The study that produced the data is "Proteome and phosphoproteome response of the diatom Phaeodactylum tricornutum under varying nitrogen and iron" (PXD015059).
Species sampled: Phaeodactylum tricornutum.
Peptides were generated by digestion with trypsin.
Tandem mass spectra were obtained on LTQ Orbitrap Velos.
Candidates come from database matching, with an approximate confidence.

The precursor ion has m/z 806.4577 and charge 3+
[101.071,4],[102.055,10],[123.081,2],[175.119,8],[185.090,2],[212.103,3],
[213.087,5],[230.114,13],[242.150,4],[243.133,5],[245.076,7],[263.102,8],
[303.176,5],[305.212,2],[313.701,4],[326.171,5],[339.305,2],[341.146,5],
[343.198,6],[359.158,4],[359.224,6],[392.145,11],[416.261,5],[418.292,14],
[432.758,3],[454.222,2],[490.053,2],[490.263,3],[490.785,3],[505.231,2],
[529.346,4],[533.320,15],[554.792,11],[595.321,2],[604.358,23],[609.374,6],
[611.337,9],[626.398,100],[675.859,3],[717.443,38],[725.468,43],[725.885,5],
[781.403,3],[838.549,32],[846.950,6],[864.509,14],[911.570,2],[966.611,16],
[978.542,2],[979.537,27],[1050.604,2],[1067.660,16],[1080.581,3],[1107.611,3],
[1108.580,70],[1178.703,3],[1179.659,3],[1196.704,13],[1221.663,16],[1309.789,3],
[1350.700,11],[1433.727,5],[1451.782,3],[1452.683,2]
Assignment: [iTRAQ8plex]-IDAIFDEIETQLVPLLQR - almost certain, 99%
PTMs: an iTRAQ 8-plex tag on the N-terminus
Formula: C103[13C]7H181N26[15N]O33
Precursor error: -0.3 ppm
Explained intensity: 87%
Cleavages seen: 17 of 17
Protein: Carboxypeptidase (PTTT1_LOCUS55578, A0A8J9X971)
Residues: 254-271
Organism: Phaeodactylum tricornutum
Peak assignments:
[101.071,4] = Q immonium,[102.055,10] = E immonium,[123.081,2] = n/a,[175.119,8] = y1,[185.090,2] = n/a,[212.103,3] = internal-TQ-H2O,
[213.087,5] = n/a,[230.114,13] = internal-TQ,[242.150,4] = internal-QL,[243.133,5] = internal-EI,[245.076,7] = internal-DE,[263.102,8] = internal-FD,
[303.176,5] = y2,[305.212,2] = cleaved tag,[313.701,4] = y5++,[326.171,5] = n/a,[339.305,2] = n/a,[341.146,5] = internal-ETQ-H2O,
[343.198,6] = internal-TQL,[359.158,4] = internal-ETQ,[359.224,6] = n/a,[392.145,11] = internal-FDE,[416.261,5] = y3,[418.292,14] = b1,
[432.758,3] = n/a,[454.222,2] = n/a,[490.053,2] = n/a,[490.263,3] = n/a,[490.785,3] = n/a,[505.231,2] = internal-IFDE,
[529.346,4] = y4,[533.320,15] = b2,[554.792,11] = n/a,[595.321,2] = n/a,[604.358,23] = b3,[609.374,6] = y5-NH3,
[611.337,9] = n/a,[626.398,100] = y5,[675.859,3] = n/a,[717.443,38] = b4,[725.468,43] = y6,[725.885,5] = n/a,
[781.403,3] = n/a,[838.549,32] = y7,[846.950,6] = n/a,[864.509,14] = b5,[911.570,2] = n/a,[966.611,16] = y8,
[978.542,2] = n/a,[979.537,27] = b6,[1050.604,2] = n/a,[1067.660,16] = y9,[1080.581,3] = a7,[1107.611,3] = n/a,
[1108.580,70] = b7,[1178.703,3] = y10-H2O,[1179.659,3] = y10-NH3,[1196.704,13] = y10,[1221.663,16] = b8,[1309.789,3] = y11,
[1350.700,11] = b9,[1433.727,5] = b10-H2O,[1451.782,3] = n/a,[1452.683,2] = n/a